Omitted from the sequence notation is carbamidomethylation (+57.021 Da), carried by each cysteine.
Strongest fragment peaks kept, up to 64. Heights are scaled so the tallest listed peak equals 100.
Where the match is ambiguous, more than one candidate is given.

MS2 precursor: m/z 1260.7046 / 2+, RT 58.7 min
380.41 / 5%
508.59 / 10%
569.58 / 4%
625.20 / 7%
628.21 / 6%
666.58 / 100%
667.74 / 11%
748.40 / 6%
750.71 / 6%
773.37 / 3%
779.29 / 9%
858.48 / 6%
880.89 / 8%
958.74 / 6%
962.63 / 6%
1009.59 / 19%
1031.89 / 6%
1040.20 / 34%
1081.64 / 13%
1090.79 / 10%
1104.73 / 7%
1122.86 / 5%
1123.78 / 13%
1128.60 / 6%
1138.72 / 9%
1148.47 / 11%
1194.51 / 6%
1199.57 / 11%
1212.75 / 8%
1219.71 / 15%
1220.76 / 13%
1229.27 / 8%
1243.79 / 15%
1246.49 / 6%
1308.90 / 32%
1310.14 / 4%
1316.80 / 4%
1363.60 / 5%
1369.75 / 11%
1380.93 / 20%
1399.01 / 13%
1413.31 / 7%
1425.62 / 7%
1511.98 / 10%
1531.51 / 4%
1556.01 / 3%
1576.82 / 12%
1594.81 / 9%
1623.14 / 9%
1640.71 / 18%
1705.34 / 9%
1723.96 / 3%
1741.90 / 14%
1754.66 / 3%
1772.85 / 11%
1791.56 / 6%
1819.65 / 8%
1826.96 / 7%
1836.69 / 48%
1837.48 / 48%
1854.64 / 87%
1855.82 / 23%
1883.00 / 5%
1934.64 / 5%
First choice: ILNTPVQGM(ox)ELSVIETLPPIIAR (confidence 99%)
Theoretical neutral mass: 2519.4033 Da
Precursor error: -3.4 ppm
Explained intensity: 52%
Bond coverage: 10 of 22
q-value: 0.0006
Protein match: RNA helicase (Tb05.45E22.770, Q57Z07)
Residues: 553-575
Taxon: Trypanosoma brucei
Residues whose order the peaks leave open: I1-N3, P5-V6, Q7-L11, S12-V13, P19-R23
Peak labels: 569.58 [y5], 666.58 [y6], 667.74 [y6 13C], 748.40 [b7-H2O], 779.29 [y7], 1009.59 [y9], 1040.20 [y19(2+)], 1081.64 [b10-H2O or y20-H2O(2+)], 1090.79 [y20(2+)], 1104.73 [y10-H2O], 1122.86 [y10], 1138.72 [y21-H2O(2+)], 1194.51 [b11-H2O], 1212.75 [b11], 1308.90 [y12], 1511.98 [b14], 1640.71 [b15], 1723.96 [b16-H2O], 1741.90 [b16], 1826.96 [a17], 1854.64 [b17], 1855.82 [b17 13C], 1883.00 [y17]

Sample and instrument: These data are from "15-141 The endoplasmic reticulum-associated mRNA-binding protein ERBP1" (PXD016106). Species of origin: Trypanosoma brucei. Sample conditions: material: bloodstream-form cells, affinity-purified protein complexes; extract: tandem affinity purification eluate. Enzyme used for proteolysis: trypsin. Instrument: LTQ Orbitrap, CID. Low-resolution MS/MS; allow 0.5 m/z on fragment masses.